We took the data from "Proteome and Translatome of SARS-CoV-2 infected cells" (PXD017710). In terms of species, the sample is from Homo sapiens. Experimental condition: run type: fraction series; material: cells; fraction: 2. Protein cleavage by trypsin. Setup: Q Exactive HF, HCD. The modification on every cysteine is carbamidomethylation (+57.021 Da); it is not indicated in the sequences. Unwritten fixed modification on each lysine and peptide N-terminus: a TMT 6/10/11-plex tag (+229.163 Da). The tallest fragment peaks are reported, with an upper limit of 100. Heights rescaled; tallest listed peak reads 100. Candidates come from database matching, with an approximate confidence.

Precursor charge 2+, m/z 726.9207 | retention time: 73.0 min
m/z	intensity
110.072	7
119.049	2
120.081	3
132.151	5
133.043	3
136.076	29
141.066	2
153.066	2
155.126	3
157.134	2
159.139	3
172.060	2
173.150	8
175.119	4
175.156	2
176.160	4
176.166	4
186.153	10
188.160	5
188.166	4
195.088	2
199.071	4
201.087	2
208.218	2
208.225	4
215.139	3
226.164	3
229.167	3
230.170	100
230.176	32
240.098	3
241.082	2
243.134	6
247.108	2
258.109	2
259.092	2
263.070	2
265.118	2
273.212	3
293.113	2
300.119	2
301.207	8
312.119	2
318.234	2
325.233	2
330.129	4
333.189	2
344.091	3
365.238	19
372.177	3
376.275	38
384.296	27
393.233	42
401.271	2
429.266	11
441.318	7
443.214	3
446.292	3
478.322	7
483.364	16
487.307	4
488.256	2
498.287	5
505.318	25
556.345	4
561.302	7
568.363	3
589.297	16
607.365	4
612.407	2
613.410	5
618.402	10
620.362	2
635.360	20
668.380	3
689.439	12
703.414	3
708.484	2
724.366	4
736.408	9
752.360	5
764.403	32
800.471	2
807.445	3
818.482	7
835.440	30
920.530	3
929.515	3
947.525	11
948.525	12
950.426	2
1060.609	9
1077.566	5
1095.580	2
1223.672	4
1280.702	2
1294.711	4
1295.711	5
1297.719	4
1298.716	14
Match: YIEEAIEK
Certainty: 99%
Chemical formula: C61[13C]8H111N11[15N]2O20
Share of listed intensity explained: 58%
Protein match: Glutamine synthetase (GLUL, P15104)
Residues: 269-276
Protein's organism: Homo sapiens
Order not shown by the fragments: none
Labelled peaks:
376.275: y1
505.318: y2
618.402: y3
689.439: y4
818.482: y5
947.525: y6
1060.609: y7
393.233: b1
635.360: b3
764.403: b4
835.440: b5
948.525: b6
1077.566: b7
487.307: y2-H2O
800.471: y5-H2O
929.515: y6-H2O
365.238: a1
478.322: a2
607.365: a3
736.408: a4
807.445: a5
920.530: a6
201.087: internal-EA
215.139: internal-IE-CO
241.082: internal-EE-H2O
243.134: internal-IE
259.092: internal-EE
312.119: internal-EEA-H2O
330.129: internal-EEA
372.177: internal-IEE
443.214: internal-IEEA
136.076: imm(Y)
230.170: tag ion